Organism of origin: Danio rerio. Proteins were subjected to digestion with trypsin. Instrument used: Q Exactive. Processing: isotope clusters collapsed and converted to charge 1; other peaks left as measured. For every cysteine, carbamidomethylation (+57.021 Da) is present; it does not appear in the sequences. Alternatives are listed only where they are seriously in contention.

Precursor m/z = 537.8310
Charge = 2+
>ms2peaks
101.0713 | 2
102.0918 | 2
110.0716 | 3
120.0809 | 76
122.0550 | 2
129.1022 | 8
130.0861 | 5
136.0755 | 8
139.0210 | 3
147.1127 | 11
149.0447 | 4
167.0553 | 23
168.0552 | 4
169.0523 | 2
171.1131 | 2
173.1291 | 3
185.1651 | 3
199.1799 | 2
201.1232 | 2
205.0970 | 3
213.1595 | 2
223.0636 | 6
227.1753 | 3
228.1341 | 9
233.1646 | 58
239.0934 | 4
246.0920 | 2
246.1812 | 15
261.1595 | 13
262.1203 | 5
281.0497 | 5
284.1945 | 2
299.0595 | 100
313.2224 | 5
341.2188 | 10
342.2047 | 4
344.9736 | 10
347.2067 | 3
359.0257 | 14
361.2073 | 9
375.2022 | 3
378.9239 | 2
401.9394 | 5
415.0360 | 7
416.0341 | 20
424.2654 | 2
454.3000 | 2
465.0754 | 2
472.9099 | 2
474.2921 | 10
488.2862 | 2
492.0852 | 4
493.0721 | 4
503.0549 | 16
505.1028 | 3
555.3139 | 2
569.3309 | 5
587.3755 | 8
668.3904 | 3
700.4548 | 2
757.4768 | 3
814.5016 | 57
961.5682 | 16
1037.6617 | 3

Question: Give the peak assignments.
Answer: 120.0809 = immonium F, 129.1022 = y1-H2O, 130.0861 = y1-NH3, 147.1127 = y1, 171.1131 = internal GL, 199.1799 = internal LI-CO, 205.0970 = internal FG, 227.1753 = internal LI, 228.1341 = internal GGL, 233.1646 = a2, 246.1812 = y2, 261.1595 = b2, 262.1203 = internal FGG, 284.1945 = internal GLI, 341.2188 = internal GGLI, 342.2047 = internal ILD, 347.2067 = a4, 361.2073 = y3, 375.2022 = b4, 474.2921 = y4, 488.2862 = b5, 587.3755 = y5, 700.4548 = y6, 757.4768 = y7, 814.5016 = y8, 961.5682 = y9

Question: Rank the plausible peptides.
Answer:
1) LFGGLILDVK - 99%

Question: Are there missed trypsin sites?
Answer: Zero.